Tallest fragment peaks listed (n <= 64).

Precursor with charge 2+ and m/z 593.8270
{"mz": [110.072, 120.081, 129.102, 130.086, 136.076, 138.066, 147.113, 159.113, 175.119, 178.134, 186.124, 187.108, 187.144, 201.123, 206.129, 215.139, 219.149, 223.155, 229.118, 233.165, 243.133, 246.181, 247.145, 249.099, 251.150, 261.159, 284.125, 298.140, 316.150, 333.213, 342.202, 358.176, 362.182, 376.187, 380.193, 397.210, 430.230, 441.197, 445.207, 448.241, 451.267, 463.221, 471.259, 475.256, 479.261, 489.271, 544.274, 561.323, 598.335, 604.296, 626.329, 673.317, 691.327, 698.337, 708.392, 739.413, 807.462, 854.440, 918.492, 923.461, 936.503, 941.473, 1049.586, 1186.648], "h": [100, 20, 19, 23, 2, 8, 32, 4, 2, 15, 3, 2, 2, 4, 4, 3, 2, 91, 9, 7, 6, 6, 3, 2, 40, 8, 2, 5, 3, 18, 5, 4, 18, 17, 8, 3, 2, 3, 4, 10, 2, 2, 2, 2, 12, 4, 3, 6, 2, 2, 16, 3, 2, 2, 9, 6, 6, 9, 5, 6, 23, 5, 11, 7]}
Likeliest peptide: HIEVFLDSVK
Estimated confidence: 99%
Elemental formula: C55H87N13O16
Monoisotopic mass: 1185.6394 Da
Error: +0.1 ppm
Backbone bonds with an ion: 9 of 9
Observed mass: 1185.639 Da
Residues the ladder does not order: none
Fragment ions: y1 (147.113), y2 (246.181), y3 (333.213), y4 (448.241), y5 (561.323), y6 (708.392), y7 (807.462), y8 (936.503), y9 (1049.586), b2 (251.150), b3 (380.193), b4 (479.261), b5 (626.329), b6 (739.413), b7 (854.440), b8 (941.473), y1-H2O (129.102), y1-NH3 (130.086), y4-H2O (430.230), y8-H2O (918.492), b3-H2O (362.182), b8-H2O (923.461), a2 (223.155), a4 (451.267), a5 (598.335), parent (1186.648), internal SV-CO (159.113), internal SV (187.108), internal EV-CO (201.123), internal IE-CO (215.139), internal VF-CO (219.149), internal EV (229.118), internal FL-CO (233.165), internal IE (243.133), internal VF (247.145), internal FL (261.159), internal LDS-H2O (298.140), internal LDS (316.150), internal IEV (342.202), internal EVF-H2O (358.176), internal EVF (376.187), internal FLDS (463.221), internal VFLD (475.256), internal IEVF (489.271), imm. H (110.072), imm. F (120.081)

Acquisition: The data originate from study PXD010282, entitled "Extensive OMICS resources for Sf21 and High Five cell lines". Species listed for the study: Spodoptera frugiperda and Trichoplusia ni. Experimental condition: strain: Sf21; material: cells; extract: tryptic peptides, high pH reversed-phase prefractionated; method: MaxQuant Andromeda peak list, HCD FTMS. Peptides were produced with trypsin as the protease. Fragments with a clear isotope pattern were recalculated as singly charged ions.